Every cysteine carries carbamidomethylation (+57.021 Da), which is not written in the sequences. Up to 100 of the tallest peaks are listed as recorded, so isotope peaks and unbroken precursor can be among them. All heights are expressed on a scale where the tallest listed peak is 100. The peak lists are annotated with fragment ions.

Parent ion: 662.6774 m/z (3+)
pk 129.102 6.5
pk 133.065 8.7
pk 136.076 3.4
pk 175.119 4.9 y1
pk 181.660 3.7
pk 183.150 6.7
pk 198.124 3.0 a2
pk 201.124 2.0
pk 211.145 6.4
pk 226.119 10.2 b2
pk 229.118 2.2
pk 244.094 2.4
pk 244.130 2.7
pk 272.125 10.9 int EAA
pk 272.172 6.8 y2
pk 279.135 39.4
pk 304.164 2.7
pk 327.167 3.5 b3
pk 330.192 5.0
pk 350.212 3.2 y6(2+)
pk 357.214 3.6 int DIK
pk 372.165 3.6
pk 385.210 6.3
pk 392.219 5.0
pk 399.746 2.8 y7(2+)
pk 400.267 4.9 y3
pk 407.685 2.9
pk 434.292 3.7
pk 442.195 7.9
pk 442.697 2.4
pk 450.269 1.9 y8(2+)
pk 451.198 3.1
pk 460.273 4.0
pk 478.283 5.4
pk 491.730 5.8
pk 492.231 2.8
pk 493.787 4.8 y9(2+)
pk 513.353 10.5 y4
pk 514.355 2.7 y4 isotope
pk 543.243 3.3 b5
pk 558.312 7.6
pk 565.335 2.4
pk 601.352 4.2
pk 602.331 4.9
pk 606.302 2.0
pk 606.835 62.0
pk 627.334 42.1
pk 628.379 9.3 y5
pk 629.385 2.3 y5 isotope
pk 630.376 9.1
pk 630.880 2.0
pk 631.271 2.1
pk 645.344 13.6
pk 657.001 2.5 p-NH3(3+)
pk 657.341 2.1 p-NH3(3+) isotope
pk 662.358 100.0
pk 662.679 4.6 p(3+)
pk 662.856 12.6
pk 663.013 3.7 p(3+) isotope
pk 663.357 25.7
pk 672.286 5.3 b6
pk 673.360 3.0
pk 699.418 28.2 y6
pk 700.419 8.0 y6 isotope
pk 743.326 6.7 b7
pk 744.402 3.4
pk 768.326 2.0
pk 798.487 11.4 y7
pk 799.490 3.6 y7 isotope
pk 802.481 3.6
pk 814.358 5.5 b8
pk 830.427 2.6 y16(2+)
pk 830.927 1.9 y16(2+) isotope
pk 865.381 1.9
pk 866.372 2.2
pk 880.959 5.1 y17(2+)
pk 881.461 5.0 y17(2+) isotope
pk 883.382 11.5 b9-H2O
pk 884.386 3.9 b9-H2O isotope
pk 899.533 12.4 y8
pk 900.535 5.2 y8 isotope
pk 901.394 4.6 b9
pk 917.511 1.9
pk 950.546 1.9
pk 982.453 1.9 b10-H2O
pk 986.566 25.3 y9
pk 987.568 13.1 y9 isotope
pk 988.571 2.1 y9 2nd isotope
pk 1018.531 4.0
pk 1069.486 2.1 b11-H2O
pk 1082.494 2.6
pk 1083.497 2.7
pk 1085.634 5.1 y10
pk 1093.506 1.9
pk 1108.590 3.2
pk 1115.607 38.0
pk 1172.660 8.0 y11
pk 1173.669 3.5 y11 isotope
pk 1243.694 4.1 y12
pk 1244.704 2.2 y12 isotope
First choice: PQTTDEAASVSTVADIKPR, confident, 99%
Molecular formula: C83H140N24O32
Calculated mass: 1985.0065 Da
Source protein: Dihydroxy-acid dehydratase (ilvD, P9WKJ5)

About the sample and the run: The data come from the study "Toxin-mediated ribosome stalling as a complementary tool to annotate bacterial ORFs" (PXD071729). Source species: Mycobacterium tuberculosis H37Rv. Digest: trypsin. Recorded on Orbitrap Eclipse.